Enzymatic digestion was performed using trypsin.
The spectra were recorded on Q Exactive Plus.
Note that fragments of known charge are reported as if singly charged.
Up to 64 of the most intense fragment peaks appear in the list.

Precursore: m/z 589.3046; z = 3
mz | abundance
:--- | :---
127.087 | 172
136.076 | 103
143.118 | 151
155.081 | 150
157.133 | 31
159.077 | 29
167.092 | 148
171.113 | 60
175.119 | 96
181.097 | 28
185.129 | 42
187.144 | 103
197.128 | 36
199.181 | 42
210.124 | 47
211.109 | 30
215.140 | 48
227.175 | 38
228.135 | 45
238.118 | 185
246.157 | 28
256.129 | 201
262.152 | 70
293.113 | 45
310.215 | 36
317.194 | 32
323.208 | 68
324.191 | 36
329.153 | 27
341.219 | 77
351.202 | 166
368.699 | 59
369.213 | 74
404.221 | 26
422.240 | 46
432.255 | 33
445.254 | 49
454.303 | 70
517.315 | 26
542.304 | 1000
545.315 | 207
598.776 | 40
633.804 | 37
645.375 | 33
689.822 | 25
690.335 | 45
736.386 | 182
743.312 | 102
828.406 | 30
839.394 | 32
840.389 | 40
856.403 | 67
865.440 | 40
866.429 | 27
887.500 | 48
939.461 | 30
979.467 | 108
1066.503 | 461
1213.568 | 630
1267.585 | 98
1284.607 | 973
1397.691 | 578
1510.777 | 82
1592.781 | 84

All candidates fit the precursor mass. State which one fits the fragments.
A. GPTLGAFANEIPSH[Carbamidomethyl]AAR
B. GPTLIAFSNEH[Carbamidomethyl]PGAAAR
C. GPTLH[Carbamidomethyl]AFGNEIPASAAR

B
b and y ions that find a matching peak: 8 for A, 16 for B and 9 for C.

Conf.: 90%
Ion assignments:
a2: 127.087
b2: 155.081
int. IA-CO: 157.133
y1: 175.119
int. IA: 185.129
int. TL-CO: 187.144
int. TL-H2O: 197.128
int. LI-CO: 199.181
int. TL: 215.140
int. LI: 227.175
a3: 228.135
b3-H2O: 238.118
y2: 246.157
b3: 256.129
y3: 317.194
a4: 341.219
b4-H2O: 351.202
y7^2: 368.699
b4: 369.213
y5: 445.254
y6: 542.304
y11-NH3^2: 598.776
y12-H2O^2: 633.804
y7: 736.386
y9: 979.467
y10: 1066.503
y11: 1213.568
y12-NH3: 1267.585
y12: 1284.607
y13: 1397.691
y14: 1510.777